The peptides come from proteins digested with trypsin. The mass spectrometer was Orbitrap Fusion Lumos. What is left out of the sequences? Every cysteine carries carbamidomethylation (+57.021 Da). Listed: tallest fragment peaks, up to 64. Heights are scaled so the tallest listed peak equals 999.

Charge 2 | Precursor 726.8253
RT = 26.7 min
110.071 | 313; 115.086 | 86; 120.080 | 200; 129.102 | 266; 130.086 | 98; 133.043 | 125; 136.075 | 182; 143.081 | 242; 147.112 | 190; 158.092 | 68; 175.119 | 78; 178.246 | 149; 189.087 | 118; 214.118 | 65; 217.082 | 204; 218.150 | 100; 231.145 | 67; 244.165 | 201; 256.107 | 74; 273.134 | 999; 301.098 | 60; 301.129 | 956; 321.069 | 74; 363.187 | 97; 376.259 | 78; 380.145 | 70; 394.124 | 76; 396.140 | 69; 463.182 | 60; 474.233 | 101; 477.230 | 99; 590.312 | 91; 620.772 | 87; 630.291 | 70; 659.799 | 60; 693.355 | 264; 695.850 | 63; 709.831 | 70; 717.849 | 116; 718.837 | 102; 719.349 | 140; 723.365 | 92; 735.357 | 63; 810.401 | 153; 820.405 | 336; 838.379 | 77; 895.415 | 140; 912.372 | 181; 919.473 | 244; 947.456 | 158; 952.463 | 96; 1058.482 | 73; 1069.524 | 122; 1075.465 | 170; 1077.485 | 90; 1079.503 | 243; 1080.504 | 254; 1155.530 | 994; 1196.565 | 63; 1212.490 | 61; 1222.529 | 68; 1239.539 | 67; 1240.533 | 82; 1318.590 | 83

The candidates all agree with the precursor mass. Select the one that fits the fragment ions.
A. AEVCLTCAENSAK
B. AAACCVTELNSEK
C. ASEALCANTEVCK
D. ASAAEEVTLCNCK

B, AAACCVTELNSEK. Tally of matched b and y ions: 2 for A, 11 for B, 1 for C and 1 for D.

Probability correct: 0.99
Fragment ions: 115.086 = a2 | 129.102 = y1-H2O | 130.086 = y1-NH3 | 133.043 = imm(C(cam)) | 143.081 = b2 | 147.112 = y1 | 214.118 = b3 | 363.187 = y3 | 477.230 = y4 | 590.312 = y5 | 719.349 = y6 | 820.405 = y7 | 919.473 = y8 | 1079.503 = y9 | 1080.504 = y9 isotope | 1239.539 = y10 | 1240.533 = y10 isotope